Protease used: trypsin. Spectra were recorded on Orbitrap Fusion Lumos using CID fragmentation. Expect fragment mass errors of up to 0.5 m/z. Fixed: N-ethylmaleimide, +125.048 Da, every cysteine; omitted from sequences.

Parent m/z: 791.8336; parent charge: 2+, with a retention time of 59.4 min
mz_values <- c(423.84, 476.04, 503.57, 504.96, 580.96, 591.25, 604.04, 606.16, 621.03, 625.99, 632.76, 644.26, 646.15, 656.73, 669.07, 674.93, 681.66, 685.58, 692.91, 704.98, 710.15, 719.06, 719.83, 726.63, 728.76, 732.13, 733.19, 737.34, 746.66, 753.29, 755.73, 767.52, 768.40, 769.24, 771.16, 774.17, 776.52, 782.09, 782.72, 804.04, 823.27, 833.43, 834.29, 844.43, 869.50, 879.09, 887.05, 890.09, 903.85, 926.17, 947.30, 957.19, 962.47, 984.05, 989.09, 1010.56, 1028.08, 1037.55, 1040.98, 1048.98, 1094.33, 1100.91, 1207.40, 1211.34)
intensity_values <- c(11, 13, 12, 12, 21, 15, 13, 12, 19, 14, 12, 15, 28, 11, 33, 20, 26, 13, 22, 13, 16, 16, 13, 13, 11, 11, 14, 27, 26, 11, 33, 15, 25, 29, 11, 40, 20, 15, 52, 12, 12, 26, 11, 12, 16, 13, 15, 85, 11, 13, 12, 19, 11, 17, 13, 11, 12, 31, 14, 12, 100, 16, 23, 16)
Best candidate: MDELGFGNCTNTR [0.99]
Chemical formula: C64H99N19O24S2 | Calculated monoisotopic mass: 1581.6552 Da | Precursor error: -1.6 ppm | Matched intensity: 31% | Measured neutral mass: 1581.653 Da | Stretches of unproven order: M1-D2, C9-R13
Matched peaks: 719.06 -> y5, 833.43 -> y6, 890.09 -> y7, 1037.55 -> y8, 1094.33 -> y9, 1207.40 -> y10, 669.07 -> y11 2+, 732.13 -> b7-H2O, 782.72 -> precursor-H2O 2+, 834.29 -> y6 M+1